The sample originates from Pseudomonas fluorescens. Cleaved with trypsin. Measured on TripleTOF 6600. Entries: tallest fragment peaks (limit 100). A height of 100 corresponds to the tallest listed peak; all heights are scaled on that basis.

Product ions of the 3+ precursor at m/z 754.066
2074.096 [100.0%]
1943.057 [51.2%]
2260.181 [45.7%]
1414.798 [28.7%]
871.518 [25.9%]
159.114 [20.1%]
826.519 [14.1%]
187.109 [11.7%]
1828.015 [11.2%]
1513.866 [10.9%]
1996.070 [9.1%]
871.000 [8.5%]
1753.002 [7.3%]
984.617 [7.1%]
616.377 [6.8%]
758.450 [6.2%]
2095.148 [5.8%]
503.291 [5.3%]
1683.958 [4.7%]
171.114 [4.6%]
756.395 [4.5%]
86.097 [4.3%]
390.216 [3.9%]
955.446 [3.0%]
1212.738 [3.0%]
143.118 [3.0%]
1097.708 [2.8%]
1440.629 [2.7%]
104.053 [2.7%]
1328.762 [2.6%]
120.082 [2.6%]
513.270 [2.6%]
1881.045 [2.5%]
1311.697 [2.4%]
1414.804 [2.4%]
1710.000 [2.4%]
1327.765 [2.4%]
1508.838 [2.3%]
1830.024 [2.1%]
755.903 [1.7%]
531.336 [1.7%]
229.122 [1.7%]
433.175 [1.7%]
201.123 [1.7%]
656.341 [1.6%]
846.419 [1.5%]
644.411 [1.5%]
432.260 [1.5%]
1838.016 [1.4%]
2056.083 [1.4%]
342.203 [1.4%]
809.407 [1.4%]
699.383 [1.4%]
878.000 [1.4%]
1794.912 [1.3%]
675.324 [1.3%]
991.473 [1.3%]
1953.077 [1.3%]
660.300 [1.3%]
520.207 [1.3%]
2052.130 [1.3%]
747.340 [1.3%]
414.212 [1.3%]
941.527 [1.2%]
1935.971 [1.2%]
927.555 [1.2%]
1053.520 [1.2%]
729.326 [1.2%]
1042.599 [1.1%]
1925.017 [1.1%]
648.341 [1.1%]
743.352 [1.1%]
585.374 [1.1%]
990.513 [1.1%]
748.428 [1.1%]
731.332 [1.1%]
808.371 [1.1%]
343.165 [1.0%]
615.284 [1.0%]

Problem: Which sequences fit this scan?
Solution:
1) SVMDSGGLVSDDLIINLVKER	very strong

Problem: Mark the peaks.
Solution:
86.097  immonium L/I
104.053  immonium M
143.118  internal-GL-CO
159.114  a2
171.114  internal-GL
187.109  b2
342.203  internal-DLI
432.260  y3
433.175  b4
520.207  b5
644.411  y5
699.383  y12-NH3++
729.326  b8-H2O
747.340  b8
748.428  y13-H2O++
758.450  y6
871.000  y16++
984.617  y8
1097.708  y9
1212.738  y10
1327.765  y11
1328.762  y11 isotope
1414.798  y12
1513.866  y13
1683.958  y15
1828.015  y17
1925.017  y18-H2O
1943.057  y18
2056.083  y19-H2O
2074.096  y19
2260.181  parent

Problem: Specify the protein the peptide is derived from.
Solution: Adenylate kinase (adk, C3KEC6), residues 51 to 71.

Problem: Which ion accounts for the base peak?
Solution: m/z 2074.096 is due to y19, that is, the last 19 residues (MDSGGLVSDDLIINLVKER), charge 1+.

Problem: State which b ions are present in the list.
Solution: b2, b4, b5 and b8.